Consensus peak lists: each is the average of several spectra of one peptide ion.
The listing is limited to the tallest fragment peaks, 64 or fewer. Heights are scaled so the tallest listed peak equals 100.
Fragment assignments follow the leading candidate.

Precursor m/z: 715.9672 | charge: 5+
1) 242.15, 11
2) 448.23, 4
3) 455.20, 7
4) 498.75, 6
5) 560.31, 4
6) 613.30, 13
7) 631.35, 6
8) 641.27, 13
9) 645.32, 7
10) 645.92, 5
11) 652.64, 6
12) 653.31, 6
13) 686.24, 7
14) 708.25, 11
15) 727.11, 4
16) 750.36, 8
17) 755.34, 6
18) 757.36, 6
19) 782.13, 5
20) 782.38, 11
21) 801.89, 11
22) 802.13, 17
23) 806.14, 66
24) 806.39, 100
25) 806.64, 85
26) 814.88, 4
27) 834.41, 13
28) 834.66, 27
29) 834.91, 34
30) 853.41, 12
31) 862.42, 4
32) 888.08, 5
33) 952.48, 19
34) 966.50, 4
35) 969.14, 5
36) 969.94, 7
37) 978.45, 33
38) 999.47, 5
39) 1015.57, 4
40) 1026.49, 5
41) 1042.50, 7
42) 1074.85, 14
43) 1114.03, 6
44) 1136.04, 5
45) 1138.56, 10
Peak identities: [(242.15, "b3+"), (455.20, "internal-PGYH"), (498.75, "y8++"), (560.31, "y4+"), (631.35, "y5+"), (641.27, "internal-PGYHAD"), (652.64, "y16+++"), (750.36, "y12++"), (757.36, "y18+++"), (814.88, "y13++"), (969.94, "y16-NH3++"), (978.45, "y16++"), (1042.50, "y17++")]
Best hit: GAILPGYHADIVVWKPETEFQLDNNHAIYHK (strong, 90%)
PTMs: none
Chemical formula: C166H243N43O46
Bonds covered: 9 of 30
Residues the ladder does not order: G1-I3, L4-V13, P16-T18, F20-D23, N24-H26, I28-K31

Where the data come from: Taxonomy: Zea mays. The data were collected using CID fragmentation.